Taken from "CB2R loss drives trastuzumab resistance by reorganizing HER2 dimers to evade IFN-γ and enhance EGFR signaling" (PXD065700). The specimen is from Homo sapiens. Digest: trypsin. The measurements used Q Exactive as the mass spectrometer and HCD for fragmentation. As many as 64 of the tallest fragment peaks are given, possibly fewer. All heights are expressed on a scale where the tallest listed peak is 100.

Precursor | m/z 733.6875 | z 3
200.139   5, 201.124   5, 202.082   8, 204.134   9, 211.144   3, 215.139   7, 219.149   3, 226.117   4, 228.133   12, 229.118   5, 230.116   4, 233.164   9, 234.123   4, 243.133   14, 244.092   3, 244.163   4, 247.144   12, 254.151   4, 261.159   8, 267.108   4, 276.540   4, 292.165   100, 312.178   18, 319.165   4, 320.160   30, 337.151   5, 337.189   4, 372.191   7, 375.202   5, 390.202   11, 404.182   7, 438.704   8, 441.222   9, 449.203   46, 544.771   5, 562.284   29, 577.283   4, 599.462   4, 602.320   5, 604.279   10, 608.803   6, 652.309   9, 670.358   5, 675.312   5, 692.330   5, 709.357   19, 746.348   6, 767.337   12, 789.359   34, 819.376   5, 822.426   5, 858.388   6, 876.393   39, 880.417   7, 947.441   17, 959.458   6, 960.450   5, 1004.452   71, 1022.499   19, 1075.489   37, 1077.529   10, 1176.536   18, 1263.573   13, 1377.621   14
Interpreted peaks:
m/z 312.178: y2+
m/z 441.222: y3+
m/z 604.279: y4+
m/z 675.312: y5+
m/z 789.359: y7+
m/z 876.393: y8+
m/z 438.704: y8++
m/z 947.441: y9+
m/z 1004.452: y10+
m/z 1075.489: y11+
m/z 1176.536: y12+
m/z 1263.573: y13+
m/z 1377.621: y14+
m/z 819.376: y16++
m/z 320.160: b2+
m/z 449.203: b3+
m/z 562.284: b4+
m/z 709.357: b5+
m/z 822.426: b6+
m/z 858.388: y8-H2O+
m/z 292.165: a2+
m/z 200.139: internal LN-CO
m/z 201.124: internal VE-CO
m/z 202.082: internal NS
m/z 215.139: internal EL-CO
m/z 228.133: internal LN
m/z 229.118: internal VE
m/z 233.164: internal LF-CO
m/z 243.133: internal EL
m/z 261.159: internal LF
m/z 267.108: internal EH
m/z 372.191: internal ELF-H2O
m/z 375.202: internal FLN
m/z 390.202: internal ELF
Candidate sequences:
  (+57.02)-YVELFLNSTAGASGGAYEHR (confidence 75%)
Measured neutral mass: 2198.041 Da